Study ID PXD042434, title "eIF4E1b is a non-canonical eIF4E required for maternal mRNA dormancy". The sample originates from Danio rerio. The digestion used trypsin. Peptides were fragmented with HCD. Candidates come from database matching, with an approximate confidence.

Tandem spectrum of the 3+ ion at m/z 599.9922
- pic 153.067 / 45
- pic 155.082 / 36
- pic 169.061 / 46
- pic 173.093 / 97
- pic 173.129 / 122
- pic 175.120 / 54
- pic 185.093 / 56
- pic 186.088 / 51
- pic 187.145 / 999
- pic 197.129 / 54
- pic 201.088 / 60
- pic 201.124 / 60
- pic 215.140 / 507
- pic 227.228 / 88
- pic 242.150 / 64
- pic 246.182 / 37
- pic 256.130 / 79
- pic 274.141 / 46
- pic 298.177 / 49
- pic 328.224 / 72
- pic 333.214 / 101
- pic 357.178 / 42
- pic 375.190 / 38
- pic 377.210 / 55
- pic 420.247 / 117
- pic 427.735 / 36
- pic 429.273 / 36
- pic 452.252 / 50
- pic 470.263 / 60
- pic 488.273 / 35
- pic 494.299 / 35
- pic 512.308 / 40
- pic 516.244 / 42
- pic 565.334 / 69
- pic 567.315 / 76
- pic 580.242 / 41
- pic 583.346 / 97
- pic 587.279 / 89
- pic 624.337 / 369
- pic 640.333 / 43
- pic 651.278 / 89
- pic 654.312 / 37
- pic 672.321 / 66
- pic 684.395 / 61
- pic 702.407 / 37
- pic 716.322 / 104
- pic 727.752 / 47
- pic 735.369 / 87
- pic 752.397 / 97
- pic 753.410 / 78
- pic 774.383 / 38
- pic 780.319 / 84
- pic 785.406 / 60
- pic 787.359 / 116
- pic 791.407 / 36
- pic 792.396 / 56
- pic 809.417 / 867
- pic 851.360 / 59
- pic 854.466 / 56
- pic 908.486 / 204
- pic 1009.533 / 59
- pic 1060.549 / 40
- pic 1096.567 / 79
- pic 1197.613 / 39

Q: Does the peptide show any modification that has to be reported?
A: No modifications to list.

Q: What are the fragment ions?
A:
m/z 155.082: int TA-H2O
m/z 173.093: int TA
m/z 173.129: int TV-CO
m/z 186.088: int GQ
m/z 187.145: a2+
m/z 197.129: b2-H2O+
m/z 201.124: int TV
m/z 215.140: b2+
m/z 246.182: y2+
m/z 256.130: int TTA-H2O
m/z 274.141: int TTA
m/z 328.224: b3+
m/z 333.214: y3+
m/z 375.190: int TTAT
m/z 420.247: y4+
m/z 429.273: b4+
m/z 512.308: b5-H2O+
m/z 567.315: y5+
m/z 583.346: b6-H2O+
m/z 624.337: y6+
m/z 684.395: b7-H2O+
m/z 702.407: b7+
m/z 735.369: y7-NH3+
m/z 752.397: y7+
m/z 791.407: y8-H2O+
m/z 792.396: y8-NH3+
m/z 809.417: y8+
m/z 908.486: y9+
m/z 1009.533: y10+
m/z 1096.567: y11+
m/z 1197.613: y12+

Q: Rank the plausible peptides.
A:
1) TLLTTATSTVGQGFSSVK, 99%

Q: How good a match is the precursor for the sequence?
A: Using the theoretical m/z of 599.9913, one obtains an error of +1.5 ppm.

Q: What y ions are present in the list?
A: y2, y3, y4, y5, y6, y7, y8, y9, y10, y11 and y12.